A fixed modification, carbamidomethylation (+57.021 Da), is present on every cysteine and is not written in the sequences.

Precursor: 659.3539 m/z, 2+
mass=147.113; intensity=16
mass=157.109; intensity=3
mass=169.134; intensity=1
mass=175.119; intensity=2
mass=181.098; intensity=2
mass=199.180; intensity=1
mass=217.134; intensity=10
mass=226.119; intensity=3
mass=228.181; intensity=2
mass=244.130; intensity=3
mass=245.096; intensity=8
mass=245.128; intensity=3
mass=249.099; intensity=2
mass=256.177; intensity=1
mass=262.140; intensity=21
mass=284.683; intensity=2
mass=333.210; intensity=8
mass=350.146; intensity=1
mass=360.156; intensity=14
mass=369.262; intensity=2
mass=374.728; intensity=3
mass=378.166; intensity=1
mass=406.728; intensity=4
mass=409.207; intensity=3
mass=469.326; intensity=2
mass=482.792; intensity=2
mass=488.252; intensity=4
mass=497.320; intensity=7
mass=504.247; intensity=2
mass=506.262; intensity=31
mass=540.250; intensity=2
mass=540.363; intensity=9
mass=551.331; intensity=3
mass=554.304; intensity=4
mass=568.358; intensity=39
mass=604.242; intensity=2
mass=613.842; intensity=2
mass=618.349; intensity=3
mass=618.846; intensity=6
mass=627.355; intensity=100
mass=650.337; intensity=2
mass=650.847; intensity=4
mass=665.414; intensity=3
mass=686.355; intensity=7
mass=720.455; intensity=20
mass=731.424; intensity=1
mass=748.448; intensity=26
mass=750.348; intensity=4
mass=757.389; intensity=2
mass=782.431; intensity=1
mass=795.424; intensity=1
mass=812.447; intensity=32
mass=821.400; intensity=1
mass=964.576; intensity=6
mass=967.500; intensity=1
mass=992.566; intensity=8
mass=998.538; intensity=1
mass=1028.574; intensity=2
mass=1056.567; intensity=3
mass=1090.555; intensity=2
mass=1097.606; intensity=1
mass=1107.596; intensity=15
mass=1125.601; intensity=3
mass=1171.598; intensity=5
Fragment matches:
- 147.113: y(1)
- 262.140: y(2)
- 409.207: y(3)
- 506.262: y(4)
- 750.348: y(6)
- 256.177: b(2)
- 369.262: b(3)
- 497.320: b(5)
- 568.358: b(6)
- 284.683: b(6)^2+
- 665.414: b(7)
- 333.210: b(7)^2+
- 812.447: b(8)
- 406.728: b(8)^2+
- 1056.567: b(10)
- 1171.598: b(11)
- 244.130: y(2)-18
- 488.252: y(4)-18
- 686.355: y(6)-64
- 757.389: y(7)-64
- 998.538: y(10)-64
- 1097.606: y(11)-64
- 551.331: b(6)-17
- 748.448: b(8)-64
- 795.424: b(8)-17
- 992.566: b(10)-64
- 1107.596: b(11)-64
- 228.181: a(2)
- 469.326: a(5)
- 540.363: a(6)
- 1028.574: a(10)
- 627.355: precursor-64^2+
- 650.847: precursor-17^2+
- 217.134: int PF-28
- 245.096: int PM[+15.9949]
- 245.128: int PF
- 360.156: int PFD
- 604.242: int PM[+15.9949]PFD
Proposed peptide: RVLGAAPM[+15.9949]PFDK
Certainty: 99%
Matched intensity: 84% | Bonds covered: 9 of 11 | Measured neutral mass: 1316.693 Da | Stretches of unproven order: R1-V2, G4-A5

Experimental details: Organism(s): Bombyx mori. Sample conditions: material: whole animal; time: pupa, day 3 post-pupation; stage: pupa. The sample was digested using trypsin. Instrument: Orbitrap Exploris 480; fragmentation: HCD.